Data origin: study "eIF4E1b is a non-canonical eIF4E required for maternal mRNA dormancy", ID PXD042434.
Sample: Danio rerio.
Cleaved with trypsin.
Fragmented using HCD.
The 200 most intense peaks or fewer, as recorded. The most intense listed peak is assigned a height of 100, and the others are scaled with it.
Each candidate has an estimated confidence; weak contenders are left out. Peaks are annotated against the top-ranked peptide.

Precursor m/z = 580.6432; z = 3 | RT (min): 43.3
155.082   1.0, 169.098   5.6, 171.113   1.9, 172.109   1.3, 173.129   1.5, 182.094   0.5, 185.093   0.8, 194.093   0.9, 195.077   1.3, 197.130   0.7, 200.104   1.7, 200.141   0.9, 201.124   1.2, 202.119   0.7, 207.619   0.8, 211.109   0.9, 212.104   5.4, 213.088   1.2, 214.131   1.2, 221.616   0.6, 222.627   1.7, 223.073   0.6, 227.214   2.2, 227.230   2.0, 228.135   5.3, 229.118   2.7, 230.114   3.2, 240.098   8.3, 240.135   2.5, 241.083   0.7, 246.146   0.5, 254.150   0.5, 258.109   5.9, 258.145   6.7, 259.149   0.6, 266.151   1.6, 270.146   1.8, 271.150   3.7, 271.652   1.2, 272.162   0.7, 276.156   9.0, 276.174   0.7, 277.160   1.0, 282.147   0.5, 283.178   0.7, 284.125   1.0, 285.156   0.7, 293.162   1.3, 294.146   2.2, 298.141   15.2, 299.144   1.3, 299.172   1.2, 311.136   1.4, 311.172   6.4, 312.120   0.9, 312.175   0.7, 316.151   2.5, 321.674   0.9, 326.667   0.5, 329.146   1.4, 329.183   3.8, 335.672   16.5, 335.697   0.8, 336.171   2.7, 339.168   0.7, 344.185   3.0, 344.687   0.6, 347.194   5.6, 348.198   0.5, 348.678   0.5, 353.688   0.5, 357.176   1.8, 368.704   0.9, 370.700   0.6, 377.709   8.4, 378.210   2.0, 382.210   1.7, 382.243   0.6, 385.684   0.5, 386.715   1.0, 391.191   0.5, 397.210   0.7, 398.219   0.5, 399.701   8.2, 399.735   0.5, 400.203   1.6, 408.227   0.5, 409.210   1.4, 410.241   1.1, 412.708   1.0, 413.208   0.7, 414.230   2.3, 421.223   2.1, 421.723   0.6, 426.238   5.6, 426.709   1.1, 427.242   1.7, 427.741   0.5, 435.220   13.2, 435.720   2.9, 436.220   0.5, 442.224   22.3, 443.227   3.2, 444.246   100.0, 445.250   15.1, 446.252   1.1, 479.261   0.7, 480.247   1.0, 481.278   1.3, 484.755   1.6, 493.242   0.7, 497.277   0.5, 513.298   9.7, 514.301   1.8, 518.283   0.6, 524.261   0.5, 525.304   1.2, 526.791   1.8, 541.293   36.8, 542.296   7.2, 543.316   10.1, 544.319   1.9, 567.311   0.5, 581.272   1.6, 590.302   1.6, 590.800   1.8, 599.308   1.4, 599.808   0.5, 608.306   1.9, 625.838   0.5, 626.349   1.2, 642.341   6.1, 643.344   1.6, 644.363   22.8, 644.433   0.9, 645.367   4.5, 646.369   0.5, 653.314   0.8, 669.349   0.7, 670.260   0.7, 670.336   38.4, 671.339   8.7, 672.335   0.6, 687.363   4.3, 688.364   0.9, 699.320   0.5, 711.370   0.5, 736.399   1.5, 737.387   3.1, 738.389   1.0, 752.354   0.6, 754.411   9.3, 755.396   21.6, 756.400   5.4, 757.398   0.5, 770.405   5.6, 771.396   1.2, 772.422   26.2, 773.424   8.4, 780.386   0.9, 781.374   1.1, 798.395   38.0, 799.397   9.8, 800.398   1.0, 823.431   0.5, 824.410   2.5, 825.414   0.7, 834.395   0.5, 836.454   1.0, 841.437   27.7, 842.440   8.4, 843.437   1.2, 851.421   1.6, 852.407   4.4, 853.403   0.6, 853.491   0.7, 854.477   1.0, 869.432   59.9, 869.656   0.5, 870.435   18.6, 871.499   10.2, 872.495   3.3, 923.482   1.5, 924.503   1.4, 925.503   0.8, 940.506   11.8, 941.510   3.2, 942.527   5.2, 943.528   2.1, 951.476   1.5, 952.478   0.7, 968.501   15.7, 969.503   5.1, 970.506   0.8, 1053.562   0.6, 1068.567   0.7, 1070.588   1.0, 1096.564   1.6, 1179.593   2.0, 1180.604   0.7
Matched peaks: 155.08 -> int. GP | 169.10 -> int. PA | 171.11 -> int. AV | 172.11 -> int. QA-CO | 173.13 -> int. TV-CO | 197.13 -> int. VP | 200.10 -> int. QA | 200.14 -> int. VQ-CO | 201.12 -> int. TV | 202.12 -> int. QT-CO | 211.11 -> int. VE-H2O | 212.10 -> int. QT-H2O | 214.13 -> b2 | 221.62 -> b4++ | 222.63 -> y4++ | 228.14 -> int. VQ | 229.12 -> int. VE | 230.11 -> int. QT | 240.10 -> int. EQ-H2O | 258.11 -> int. EQ | 258.15 -> y2-H2O | 259.15 -> y2-H2O isotope | 271.15 -> b5++ | 271.65 -> b5++ isotope | 272.16 -> y5++ | 276.16 -> y2 | 277.16 -> y2 isotope | 298.14 -> int. PAE | 299.14 -> int. PAE isotope | 299.17 -> int. QAV | 311.14 -> int. EQA-H2O | 326.67 -> b6-H2O++ | 329.15 -> int. EQA | 329.18 -> y3-H2O | 335.67 -> b6++ | 336.17 -> b6++ isotope | 339.17 -> int. VEQ-H2O | 347.19 -> y3 | 348.20 -> y3 isotope | 357.18 -> int. VEQ | 377.71 -> y7-H2O++ | 378.21 -> y7-H2O++ isotope | 386.72 -> y7++ | 391.19 -> b7-NH3++ | 397.21 -> int. VPAE | 399.70 -> b7++ | 400.20 -> b7++ isotope | 414.23 -> a4 | 426.24 -> y4-H2O | 426.71 -> b8-NH3++ | 427.24 -> y4-H2O isotope | 435.22 -> b8++ | 435.72 -> b8++ isotope | 436.22 -> b8++ 2nd isotope | 442.22 -> b4 | 443.23 -> b4 isotope | 444.25 -> y4 | 445.25 -> y4 isotope | 446.25 -> y4 2nd isotope | 484.76 -> b9++ | 513.30 -> a5 | 514.30 -> a5 isotope | 524.26 -> b5-NH3 | 525.30 -> y5-H2O | 526.79 -> y10-H2O++ | 541.29 -> b5 | 542.30 -> b5 isotope | 543.32 -> y5 | 544.32 -> y5 isotope | 590.30 -> b11-H2O++ | 590.80 -> b11-NH3++ | 599.31 -> b11++ | 599.81 -> b11++ isotope | 626.35 -> y6-H2O | 642.34 -> a6 | 643.34 -> a6 isotope | 644.36 -> y6 | 645.37 -> y6 isotope | 646.37 -> y6 2nd isotope | 653.31 -> b6-NH3 | 670.34 -> b6 | 671.34 -> b6 isotope | 754.41 -> y7-H2O | 755.40 -> y7-NH3 | 756.40 -> y7-NH3 isotope | 757.40 -> y7-NH3 2nd isotope | 770.41 -> a7 | 772.42 -> y7 | 773.42 -> y7 isotope | 780.39 -> b7-H2O | 781.37 -> b7-NH3 | 798.40 -> b7 | 799.40 -> b7 isotope | 800.40 -> b7 2nd isotope | 841.44 -> a8 | 842.44 -> a8 isotope | 843.44 -> a8 2nd isotope | 851.42 -> b8-H2O | 852.41 -> b8-NH3 | 869.43 -> b8 | 870.44 -> b8 isotope | 871.50 -> y8 | 872.50 -> y8 isotope | 940.51 -> a9 | 941.51 -> a9 isotope | 942.53 -> y9 | 943.53 -> y9 isotope | 951.48 -> b9-NH3 | 952.48 -> b9-NH3 isotope | 968.50 -> b9 | 969.50 -> b9 isotope | 970.51 -> b9 2nd isotope | 1053.56 -> y10-NH3 | 1068.57 -> a10 | 1070.59 -> y10 | 1096.56 -> b10 | 1179.59 -> b11-H2O | 1180.60 -> b11-H2O isotope
ID: RGPMVEQAVQTVPAEK
Chance of being right: 99%
PTMs: none
Chemical formula: C74H126N22O24S
Calculated mass: 1738.9036 Da
Cleavages seen: 12 of 15
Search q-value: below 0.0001
Protein: Zgc:55673 protein (lsm14b, A8E580)
Position in protein: 149-164
Protein's organism: Danio rerio
Neutral mass: 1738.908 Da
Order not fixed by the main ion series: R1-G2, P3-M4, E15-K16